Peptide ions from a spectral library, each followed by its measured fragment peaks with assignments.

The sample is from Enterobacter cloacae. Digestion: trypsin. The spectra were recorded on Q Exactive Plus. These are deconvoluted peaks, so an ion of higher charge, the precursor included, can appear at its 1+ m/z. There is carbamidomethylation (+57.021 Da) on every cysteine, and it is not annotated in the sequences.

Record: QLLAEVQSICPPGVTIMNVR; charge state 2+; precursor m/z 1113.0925
mz:175.12 ab:5 y_1
mz:201.09 ab:6 int. AE
mz:214.16 ab:4 a_2
mz:242.15 ab:8 b_2
mz:314.17 ab:5 int. LAE
mz:338.21 ab:7 b_3-NH3
mz:355.24 ab:11 b_3
mz:409.25 ab:8 b_4-NH3
mz:426.27 ab:4 b_4
mz:519.27 ab:5 y_4
mz:537.30 ab:4 b_5-H2O
mz:538.29 ab:14 b_5-NH3
mz:541.30 ab:3
mz:555.32 ab:9 b_5
mz:566.27 ab:3
mz:637.36 ab:7 b_6-NH3
mz:654.39 ab:8 b_6
mz:733.41 ab:10 y_6
mz:764.43 ab:3 b_7-H2O
mz:782.44 ab:3 b_7
mz:851.47 ab:3 b_8-H2O
mz:923.45 ab:5
mz:975.56 ab:4
mz:986.55 ab:10 y_9
mz:994.49 ab:6
mz:1066.58 ab:5 y_10-NH3
mz:1083.60 ab:100 y_10
mz:1095.57 ab:3
mz:1194.61 ab:4
mz:1226.62 ab:3 y_11-NH3
mz:1243.63 ab:81 y_11
mz:1356.72 ab:20 y_12
mz:1443.75 ab:41 y_13
mz:1554.78 ab:9 y_14-NH3
mz:1571.81 ab:38 y_14
mz:1670.88 ab:21 y_15
mz:1799.92 ab:13 y_16
mz:1870.95 ab:12 y_17
mz:2207.18 ab:9
mz:2875.45 ab:8
Probability: 0.99

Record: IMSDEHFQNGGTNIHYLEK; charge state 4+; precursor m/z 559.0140
mz:169.13 ab:100
mz:175.12 ab:14
mz:201.12 ab:34
mz:217.14 ab:77 a_2
mz:229.12 ab:20
mz:245.13 ab:11 b_2
mz:246.16 ab:14
mz:258.15 ab:17 y_2-H2O
mz:267.11 ab:12 int. EH
mz:276.16 ab:19 y_2
mz:301.13 ab:10 int. HY
mz:345.18 ab:22 y_5 2+
mz:389.24 ab:16 y_3
mz:447.23 ab:43
mz:469.17 ab:19 int. SDEH
mz:543.26 ab:17 int. HYLE
mz:552.30 ab:34 y_4
mz:616.24 ab:15
mz:674.41 ab:19
mz:689.36 ab:67 y_5
mz:719.30 ab:10
mz:744.29 ab:16
mz:786.34 ab:16
mz:802.45 ab:23 y_6
mz:858.34 ab:11
mz:887.52 ab:62
mz:899.43 ab:14
mz:916.49 ab:28 y_7
mz:1017.55 ab:11
mz:1115.59 ab:19
mz:1131.58 ab:20 y_10
mz:1187.47 ab:13
mz:1245.61 ab:14 y_11
mz:1356.66 ab:12 y_12-NH3
mz:1520.75 ab:9 y_13
mz:1657.80 ab:10 y_14
mz:1970.90 ab:10 y_17-H2O
mz:1971.90 ab:27 y_17-NH3
mz:1988.92 ab:52 y_17
mz:2119.94 ab:12 y_18
Probability: 0.99